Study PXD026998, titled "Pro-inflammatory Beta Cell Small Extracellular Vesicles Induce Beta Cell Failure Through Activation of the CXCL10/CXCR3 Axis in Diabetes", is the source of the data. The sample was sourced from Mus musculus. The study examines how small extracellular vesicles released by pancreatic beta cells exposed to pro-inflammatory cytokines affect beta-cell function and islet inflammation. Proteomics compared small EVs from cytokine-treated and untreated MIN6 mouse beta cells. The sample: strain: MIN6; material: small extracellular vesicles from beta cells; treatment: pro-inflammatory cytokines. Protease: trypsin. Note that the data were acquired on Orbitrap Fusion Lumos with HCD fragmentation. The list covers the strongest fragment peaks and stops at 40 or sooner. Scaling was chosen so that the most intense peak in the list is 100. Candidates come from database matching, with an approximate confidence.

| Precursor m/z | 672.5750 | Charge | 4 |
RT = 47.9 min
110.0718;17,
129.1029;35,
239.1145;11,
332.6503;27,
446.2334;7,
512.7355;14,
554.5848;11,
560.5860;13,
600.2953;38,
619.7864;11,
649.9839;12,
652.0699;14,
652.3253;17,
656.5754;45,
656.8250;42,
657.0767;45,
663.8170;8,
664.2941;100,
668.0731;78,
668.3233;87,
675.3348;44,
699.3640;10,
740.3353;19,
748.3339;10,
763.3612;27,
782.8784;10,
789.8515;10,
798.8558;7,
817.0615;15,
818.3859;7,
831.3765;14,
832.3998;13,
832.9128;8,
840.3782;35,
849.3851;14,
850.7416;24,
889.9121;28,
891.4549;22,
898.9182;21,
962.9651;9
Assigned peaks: 664.29 y5, 332.65 y5 2+, 763.36 y6 +V, 891.45 y7 +K, 446.23 y7 2+, 782.88 y13 2+, 649.98 y16 3+ +FHV, 817.06 y20 3+, 850.74 y21 3+ +T, 239.11 b2 +HT, 740.34 b6, 512.74 b8 2+ +FH, 619.79 b10 2+ +VD, 748.33 b12 2+ +EQ, 798.86 b13 2+ +T, 849.39 b14 2+ +T, 898.92 b15 2+ +V, 962.97 b16 2+ +K, 675.33 b17 3+ +V, 600.30 y5-CH4SO, 699.36 y6-CH4SO, 652.33 y11-NH3 2+, 789.85 b13-H2O 2+, 840.38 b14-H2O 2+, 889.91 b15-H2O 2+, 656.58 precursor-CH4SO 4+, 668.07 precursor-H2O 4+, 668.32 precursor-NH3 4+, 110.07 immonium H, 656.83 precursor-CH4SO 4+ iso1, 657.08 precursor-CH4SO 4+ iso2
ID: HTTERDFHVDEQTTVKVPMM[+15.9949]NR (prob. 0.60); alternatively HTTERDFHVDEQTTVKVPM[+15.9949]MNR (prob. 0.40)
Positional isomers that this scan does not fully resolve.
Taxon: Bos taurus
Neutral mass: 2686.271 Da